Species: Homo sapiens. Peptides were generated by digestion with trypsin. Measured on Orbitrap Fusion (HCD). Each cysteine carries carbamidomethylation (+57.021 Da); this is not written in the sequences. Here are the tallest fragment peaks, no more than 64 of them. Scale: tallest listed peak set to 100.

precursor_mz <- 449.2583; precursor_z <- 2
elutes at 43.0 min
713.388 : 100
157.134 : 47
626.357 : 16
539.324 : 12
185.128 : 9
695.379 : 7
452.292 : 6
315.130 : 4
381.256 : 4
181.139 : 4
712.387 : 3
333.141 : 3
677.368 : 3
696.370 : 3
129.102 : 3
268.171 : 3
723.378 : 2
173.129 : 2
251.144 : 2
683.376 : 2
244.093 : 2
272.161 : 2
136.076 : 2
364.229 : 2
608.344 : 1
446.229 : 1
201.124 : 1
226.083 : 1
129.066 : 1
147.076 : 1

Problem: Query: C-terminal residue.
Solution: It is arginine (R).

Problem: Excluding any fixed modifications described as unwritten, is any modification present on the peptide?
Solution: Yes, as follows: a heavy SILAC label on R9.

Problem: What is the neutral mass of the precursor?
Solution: (m/z − 1.00728) × 2 = 896.502 Da.

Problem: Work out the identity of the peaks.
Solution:
181.139 y1
268.171 y2
381.256 y3
452.292 y4
539.324 y5
626.357 y6
713.388 y7
185.128 b2
272.161 b3
446.229 b5
251.144 y2-NH3
364.229 y3-NH3
608.344 y6-H2O
695.379 y7-H2O
157.134 a2
173.129 internal IS-CO
201.124 internal IS
333.141 internal SSSA

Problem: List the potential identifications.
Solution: AISSSAISR[Label:13C(6)]
Est. probability: 99%
Competing matches: n/a

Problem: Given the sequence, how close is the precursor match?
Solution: Since the calculated m/z is 449.2584, the error works out to -0.3 ppm.

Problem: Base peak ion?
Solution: Assignment for m/z 713.388: y7, i.e. the last 7 residues (SSSAISR), charge 1+.

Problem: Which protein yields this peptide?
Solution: Cleavage and polyadenylation specificity factor subunit 6 (CPSF6, Q16630), residues 423 to 431.